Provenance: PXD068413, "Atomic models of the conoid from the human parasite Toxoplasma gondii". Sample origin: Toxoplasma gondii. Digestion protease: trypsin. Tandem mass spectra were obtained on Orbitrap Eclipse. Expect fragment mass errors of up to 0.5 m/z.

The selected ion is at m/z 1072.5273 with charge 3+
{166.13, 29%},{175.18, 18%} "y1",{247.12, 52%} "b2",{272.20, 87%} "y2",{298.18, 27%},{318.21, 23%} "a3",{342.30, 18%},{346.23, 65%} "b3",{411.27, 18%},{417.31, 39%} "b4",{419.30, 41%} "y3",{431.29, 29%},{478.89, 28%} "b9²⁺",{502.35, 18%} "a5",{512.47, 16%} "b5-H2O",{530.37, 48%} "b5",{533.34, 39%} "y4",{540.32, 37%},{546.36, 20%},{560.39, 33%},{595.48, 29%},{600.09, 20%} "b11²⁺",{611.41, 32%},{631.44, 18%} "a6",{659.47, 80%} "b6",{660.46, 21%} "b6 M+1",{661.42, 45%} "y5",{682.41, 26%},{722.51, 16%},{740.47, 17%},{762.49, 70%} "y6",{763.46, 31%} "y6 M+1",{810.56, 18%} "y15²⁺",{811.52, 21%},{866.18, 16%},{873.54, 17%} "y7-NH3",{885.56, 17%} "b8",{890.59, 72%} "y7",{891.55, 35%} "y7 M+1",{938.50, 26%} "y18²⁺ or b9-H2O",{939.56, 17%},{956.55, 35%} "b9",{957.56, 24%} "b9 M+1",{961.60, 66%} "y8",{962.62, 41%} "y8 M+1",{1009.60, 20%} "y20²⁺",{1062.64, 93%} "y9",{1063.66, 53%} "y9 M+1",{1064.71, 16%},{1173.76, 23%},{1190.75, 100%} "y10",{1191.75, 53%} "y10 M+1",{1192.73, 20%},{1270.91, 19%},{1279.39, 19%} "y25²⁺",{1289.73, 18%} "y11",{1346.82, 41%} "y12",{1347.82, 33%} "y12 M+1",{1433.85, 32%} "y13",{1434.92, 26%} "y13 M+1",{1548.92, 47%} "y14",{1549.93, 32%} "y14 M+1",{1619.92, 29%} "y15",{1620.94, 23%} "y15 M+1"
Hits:
1. VM(ox)VALEPEALEAAGAQADSGVQTAQTQNFPR (0.99)
Modified residues: oxidation on M2; Calculated monoisotopic mass: 3214.5565 Da; Share of listed intensity explained: 79%; Bonds covered: 23 of 30; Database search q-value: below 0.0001; Protein: Uncharacterized protein (TGME49_222270, S8F848); Taxon: Toxoplasma gondii; Precursor neutral mass: 3214.560 Da